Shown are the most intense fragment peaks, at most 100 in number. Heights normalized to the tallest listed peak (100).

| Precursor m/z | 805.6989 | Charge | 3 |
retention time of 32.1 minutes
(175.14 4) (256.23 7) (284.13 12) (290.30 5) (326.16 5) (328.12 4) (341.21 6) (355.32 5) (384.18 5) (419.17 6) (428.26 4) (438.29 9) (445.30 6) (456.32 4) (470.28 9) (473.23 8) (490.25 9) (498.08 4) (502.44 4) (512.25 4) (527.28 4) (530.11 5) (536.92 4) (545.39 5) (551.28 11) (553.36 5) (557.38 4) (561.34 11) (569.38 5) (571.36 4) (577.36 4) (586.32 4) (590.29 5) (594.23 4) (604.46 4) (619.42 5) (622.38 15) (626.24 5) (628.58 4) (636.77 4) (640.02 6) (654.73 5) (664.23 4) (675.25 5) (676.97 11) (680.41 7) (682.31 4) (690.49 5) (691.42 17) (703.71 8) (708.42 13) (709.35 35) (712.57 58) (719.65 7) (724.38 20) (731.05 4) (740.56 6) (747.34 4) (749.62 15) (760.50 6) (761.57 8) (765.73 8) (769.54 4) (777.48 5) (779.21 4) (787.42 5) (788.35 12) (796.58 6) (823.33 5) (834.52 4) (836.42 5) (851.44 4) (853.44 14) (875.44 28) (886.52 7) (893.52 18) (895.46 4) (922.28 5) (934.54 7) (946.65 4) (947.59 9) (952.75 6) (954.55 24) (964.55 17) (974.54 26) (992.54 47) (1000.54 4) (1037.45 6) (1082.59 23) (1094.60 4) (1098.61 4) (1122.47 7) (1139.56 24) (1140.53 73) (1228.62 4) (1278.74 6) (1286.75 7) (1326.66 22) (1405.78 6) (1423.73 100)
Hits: {"HDGAGIASPSVPWGETEYAAEDR": "99%"}
Mods: none; Precursor error: -1.1 ppm; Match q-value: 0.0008; Measured neutral mass: 2414.075 Da; Stretches of unproven order: D2-G5, P9-S10, G14-E15
Labelled peaks:
  175.14 y1
  290.30 y2
  419.17 y3
  490.25 y4
  561.34 y5
  724.38 y6
  853.44 y7
  954.55 y8
  1140.53 y10
  1326.66 y11
  1423.73 y12
  712.57 y12++
  1139.56 y22++
  438.29 b5
  551.28 b6
  622.38 b7
  709.35 b8
  893.52 b10
  992.54 b11
  545.39 b12++
  473.23 y4-NH3
  836.42 y7-NH3
  691.42 b8-H2O
  788.35 b9-H2O
  875.44 b10-H2O
  974.54 b11-H2O
  964.55 a11

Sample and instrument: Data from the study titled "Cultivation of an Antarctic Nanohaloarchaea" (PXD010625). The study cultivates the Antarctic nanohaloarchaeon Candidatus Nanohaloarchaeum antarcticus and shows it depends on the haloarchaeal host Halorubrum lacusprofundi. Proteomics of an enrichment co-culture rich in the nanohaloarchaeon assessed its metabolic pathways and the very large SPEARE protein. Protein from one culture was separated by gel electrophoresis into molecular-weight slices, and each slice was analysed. Recorded for this sample: run type: fraction series; organism: Candidatus Nanohaloarchaeum antarcticus with Halorubrum lacusprofundi (enrichment co-culture); material: cells (whole cell protein extract); extract: SDS-PAGE gel slice, in-gel trypsin digest; fraction: gel slice 175-315 kDa. Digested with trypsin. Data were collected on Orbitrap Fusion Lumos. MS2 resolution: low (0.5 m/z tolerance).